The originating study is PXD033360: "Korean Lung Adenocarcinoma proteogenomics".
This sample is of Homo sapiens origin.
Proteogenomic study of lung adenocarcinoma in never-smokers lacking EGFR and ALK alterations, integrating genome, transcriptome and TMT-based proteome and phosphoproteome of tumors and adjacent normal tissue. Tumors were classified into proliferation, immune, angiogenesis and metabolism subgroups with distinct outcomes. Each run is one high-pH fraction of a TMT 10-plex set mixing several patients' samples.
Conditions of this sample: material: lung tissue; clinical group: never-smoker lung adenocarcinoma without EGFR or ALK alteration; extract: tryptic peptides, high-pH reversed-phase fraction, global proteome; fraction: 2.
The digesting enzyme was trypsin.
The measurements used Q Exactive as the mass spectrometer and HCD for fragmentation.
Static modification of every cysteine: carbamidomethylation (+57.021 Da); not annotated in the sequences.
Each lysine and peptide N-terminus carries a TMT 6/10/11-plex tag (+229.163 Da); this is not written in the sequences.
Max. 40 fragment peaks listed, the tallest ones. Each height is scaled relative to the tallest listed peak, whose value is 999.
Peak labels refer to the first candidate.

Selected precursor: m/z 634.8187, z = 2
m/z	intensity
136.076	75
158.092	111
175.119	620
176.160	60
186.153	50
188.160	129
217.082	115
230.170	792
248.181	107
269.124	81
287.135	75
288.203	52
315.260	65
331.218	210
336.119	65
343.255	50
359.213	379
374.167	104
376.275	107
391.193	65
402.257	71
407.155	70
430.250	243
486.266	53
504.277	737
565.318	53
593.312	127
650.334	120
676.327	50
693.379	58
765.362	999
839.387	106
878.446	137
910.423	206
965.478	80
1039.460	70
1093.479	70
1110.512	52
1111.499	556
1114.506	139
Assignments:
y1	175.119
y3	391.193
y4	504.277
y6	676.327
y7	839.387
y8	910.423
b1	359.213
b2	430.250
b3	593.312
b4	650.334
b5	765.362
b6	878.446
b7	965.478
y1-NH3	158.092
y2-NH3	287.135
y3-NH3	374.167
y4-H2O	486.266
a1	331.218
a2	402.257
a3	565.318
int(SE)	217.082
int(YGD)	336.119
int(AYGD)	407.155
imm. Y	136.076
tag ion	230.170
Peptide call: EAYGDISER (0.99)
Modifications: only the fixed ones
Molecular formula: C51[13C]4H86N13[15N]O20
Precursor error: -1.5 ppm
Matched intensity: 77%
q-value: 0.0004
Species: Homo sapiens
Order not shown by the fragments: none